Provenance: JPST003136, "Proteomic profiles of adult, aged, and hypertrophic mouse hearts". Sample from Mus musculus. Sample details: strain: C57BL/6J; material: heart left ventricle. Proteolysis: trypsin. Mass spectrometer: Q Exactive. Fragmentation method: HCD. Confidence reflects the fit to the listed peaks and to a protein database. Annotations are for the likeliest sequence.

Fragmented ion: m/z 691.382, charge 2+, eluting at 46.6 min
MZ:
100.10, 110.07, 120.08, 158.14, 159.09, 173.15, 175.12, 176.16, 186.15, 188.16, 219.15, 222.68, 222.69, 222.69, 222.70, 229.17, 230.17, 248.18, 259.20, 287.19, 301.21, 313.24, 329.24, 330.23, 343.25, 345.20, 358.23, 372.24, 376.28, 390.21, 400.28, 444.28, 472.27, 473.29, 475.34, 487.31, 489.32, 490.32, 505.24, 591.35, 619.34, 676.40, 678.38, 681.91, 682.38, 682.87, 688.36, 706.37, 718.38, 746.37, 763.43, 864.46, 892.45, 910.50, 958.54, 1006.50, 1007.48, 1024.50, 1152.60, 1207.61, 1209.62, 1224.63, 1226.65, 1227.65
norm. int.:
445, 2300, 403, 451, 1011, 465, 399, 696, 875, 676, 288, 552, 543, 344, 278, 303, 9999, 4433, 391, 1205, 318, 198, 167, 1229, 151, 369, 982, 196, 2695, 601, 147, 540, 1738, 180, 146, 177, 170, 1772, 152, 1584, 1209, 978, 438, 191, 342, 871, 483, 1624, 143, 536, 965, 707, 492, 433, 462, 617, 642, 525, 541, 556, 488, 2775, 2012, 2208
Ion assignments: 376.28 (y1) | 490.32 (y2) | 676.40 (y3) | 763.43 (y4) | 910.50 (y5) | 287.19 (b1) | 358.23 (b2) | 472.27 (b3) | 619.34 (b4) | 706.37 (b5) | 892.45 (b6) | 1006.50 (b7) | 473.29 (y2-NH3) | 688.36 (b5-H2O) | 259.20 (a1) | 330.23 (a2) | 444.28 (a3) | 591.35 (a4) | 678.38 (a5) | 864.46 (a6) | 682.38 (prec-H2O²⁺) | 682.87 (prec-NH3²⁺) | 120.08 (Imm-F) | 159.09 (Imm-W) | 230.17 (tag ion)
Candidate sequences:
1. (+229.16)-GANFSWNK(+229.16) | very strong, 99%
Formula: C58[13C]8H98N14[15N]2O16 | Intensity explained: 55% | Bond coverage: 7 of 7 | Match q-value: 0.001 | Source protein: NADH dehydrogenase [ubiquinone] iron-sulfur protein 4, mitochondrial (Ndufs4, Q9CXZ1) | Position in protein: 161-168 | Taxon: Mus musculus | Residues the ladder does not order: none